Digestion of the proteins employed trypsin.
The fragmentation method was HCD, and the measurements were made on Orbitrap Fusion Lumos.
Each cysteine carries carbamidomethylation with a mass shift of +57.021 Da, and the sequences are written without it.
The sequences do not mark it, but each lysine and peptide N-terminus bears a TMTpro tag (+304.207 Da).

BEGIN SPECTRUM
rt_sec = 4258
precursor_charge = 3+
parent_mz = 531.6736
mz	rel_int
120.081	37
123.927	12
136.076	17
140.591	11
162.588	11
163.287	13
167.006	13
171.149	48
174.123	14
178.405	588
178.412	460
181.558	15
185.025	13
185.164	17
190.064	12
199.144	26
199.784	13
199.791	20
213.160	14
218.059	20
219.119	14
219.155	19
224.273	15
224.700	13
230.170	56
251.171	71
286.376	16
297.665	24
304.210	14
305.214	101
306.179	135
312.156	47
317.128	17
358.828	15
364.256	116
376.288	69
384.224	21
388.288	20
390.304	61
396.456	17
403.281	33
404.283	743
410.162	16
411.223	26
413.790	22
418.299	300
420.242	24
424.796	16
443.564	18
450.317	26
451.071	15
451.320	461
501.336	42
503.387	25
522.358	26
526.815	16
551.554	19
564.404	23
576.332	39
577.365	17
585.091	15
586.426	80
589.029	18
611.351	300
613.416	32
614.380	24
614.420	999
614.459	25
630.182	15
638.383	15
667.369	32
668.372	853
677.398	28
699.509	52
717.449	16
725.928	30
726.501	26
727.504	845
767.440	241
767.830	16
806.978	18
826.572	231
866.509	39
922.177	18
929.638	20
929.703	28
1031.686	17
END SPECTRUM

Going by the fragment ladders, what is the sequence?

The precursor appears at m/z 531.6736 with charge 3+; its neutral mass is 1591.999 Da.

y ions in order from the C-terminus, measured from water plus a proton (19.018):
y1 451.320: +432.302 = K(+304.21)
y2 611.351: +160.031 = C(+57.02)
y3 668.372: +57.021 = G
y4 767.440: +99.068 = V
y5 866.509: +99.069 = V
Last y -> MH+ (whole peptide): 726.50 = an open gap

The b ions, taken from the N-terminus, build up from a proton (1.007):
b1 404.283: +403.276 = V with the terminal +304.21
b2 501.336: +97.053 = P
b3 614.420: +113.084 = L/I
b4 727.504: +113.084 = L/I
b5 826.572: +99.068 = V

The peptide in the match is VPIIVVGCK, at 1591.998 Da by calculation. Caveat: nothing in these steps tells L from I.

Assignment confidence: 99%
Fragment matches: b3 (614.420), y3 (668.372), b4 (727.504), b1 (404.283), y1 (451.320), y2 (611.351), y4 (767.440), b5 (826.572), y2++ (306.179), cleaved tag (305.214), a3 (586.426), a1 (376.288), a4 (699.509), int(VV-CO) (171.149), b2 (501.336), y5 (866.509), int(VV) (199.144), y2-NH3++ (297.665), y4++ (384.224), int(GC) (218.059), int(VGC) (317.128), int(IV-CO) (185.164), int(IV) (213.160), int(GC-CO) (190.064)